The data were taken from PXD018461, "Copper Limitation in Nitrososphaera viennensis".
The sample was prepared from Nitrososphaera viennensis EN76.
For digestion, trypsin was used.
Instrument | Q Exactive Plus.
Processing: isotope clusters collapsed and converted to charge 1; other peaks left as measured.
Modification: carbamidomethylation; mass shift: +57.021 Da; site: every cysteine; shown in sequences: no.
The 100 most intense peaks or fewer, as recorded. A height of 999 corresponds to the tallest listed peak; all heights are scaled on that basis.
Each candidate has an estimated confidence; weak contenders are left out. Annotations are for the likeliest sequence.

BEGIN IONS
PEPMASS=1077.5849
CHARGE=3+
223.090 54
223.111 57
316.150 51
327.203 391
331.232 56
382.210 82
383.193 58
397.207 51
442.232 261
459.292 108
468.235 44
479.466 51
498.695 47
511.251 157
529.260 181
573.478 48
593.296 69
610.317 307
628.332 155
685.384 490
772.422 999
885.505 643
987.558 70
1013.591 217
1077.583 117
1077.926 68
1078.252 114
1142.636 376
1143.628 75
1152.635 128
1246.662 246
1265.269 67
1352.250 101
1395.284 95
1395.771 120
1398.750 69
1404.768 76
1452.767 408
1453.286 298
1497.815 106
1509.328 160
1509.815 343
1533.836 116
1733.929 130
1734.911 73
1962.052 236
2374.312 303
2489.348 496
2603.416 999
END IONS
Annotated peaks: 331.232 y3 +IAK, 459.292 y4 +Q, 685.384 y6 +PE, 772.422 y7 +S, 885.505 y8 +I, 1013.591 y9 +K, 1142.636 y10 +E, 1404.768 y12 +YV, 1533.836 y13 +E, 1733.929 y15 +SL, 1962.052 y17 +EV, 1152.635 y20++ +TLK, 2603.416 y23 +IDA, 1395.284 y25++ +SV, 1452.767 y26++ +D, 1509.328 y27++ +L, 327.203 b3 +NVL, 442.232 b4 +D, 529.260 b5 +S, 628.332 b6 +V, 1398.750 b13, 1497.815 b14 +V, 511.251 b5-H2O, 610.317 b6-H2O, 1077.583 precursor+++, 316.150 int LDS, 1077.926 precursor+++ isotope, 1078.252 precursor+++ 2nd isotope
Best candidate: NVLDSVIDATLKEVSLEYVEKISPEQIAK, probability 99%
Mods: none | Elemental formula: C144H240N34O49 | Monoisotopic mass: 3229.7333 Da | Precursor error: -0.1 ppm | Explained intensity: 72% | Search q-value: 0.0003 | Measured neutral mass: 3229.733 Da | Order not shown by the fragments: N1-V2, I7-A9, T10-K12, S15-L16, Y18-V19, P24-E25, I27-K29